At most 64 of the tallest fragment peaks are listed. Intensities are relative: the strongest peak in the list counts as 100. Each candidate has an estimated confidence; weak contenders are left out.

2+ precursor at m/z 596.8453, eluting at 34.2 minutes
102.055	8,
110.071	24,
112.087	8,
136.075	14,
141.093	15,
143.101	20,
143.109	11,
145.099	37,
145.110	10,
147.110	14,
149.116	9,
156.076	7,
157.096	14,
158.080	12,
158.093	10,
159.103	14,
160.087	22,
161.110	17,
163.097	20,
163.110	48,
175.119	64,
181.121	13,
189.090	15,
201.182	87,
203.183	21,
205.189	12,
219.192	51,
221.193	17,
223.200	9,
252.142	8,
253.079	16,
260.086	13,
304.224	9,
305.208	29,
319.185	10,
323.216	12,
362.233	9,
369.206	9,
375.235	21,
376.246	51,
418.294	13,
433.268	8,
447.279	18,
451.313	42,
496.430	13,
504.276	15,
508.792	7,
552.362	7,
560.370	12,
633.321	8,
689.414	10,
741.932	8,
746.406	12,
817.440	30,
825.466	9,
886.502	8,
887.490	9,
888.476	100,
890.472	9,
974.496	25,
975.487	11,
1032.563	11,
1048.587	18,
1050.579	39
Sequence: (itraq8)-AALEESLR (0.99)
Calculated mass: 1191.6766 Da
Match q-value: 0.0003
Residues the ladder does not order: S6-L7
Fragment assignments: 175.119 (y1) | 375.235 (y3) | 504.276 (y4) | 633.321 (y5) | 746.406 (y6) | 817.440 (y7) | 376.246 (b1) | 560.370 (b3) | 689.414 (b4) | 158.093 (y1-NH3) | 102.055 (E immonium) | 112.087 (R-NH3 immonium)

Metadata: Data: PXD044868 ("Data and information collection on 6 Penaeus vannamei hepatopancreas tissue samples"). Sample species: Penaeus vannamei. Experimental condition: material: hepatopancreas; treatment: white spot syndrome virus infection; time: 12 h post infection. Proteins were digested with trypsin. Data acquired on Q Exactive HF.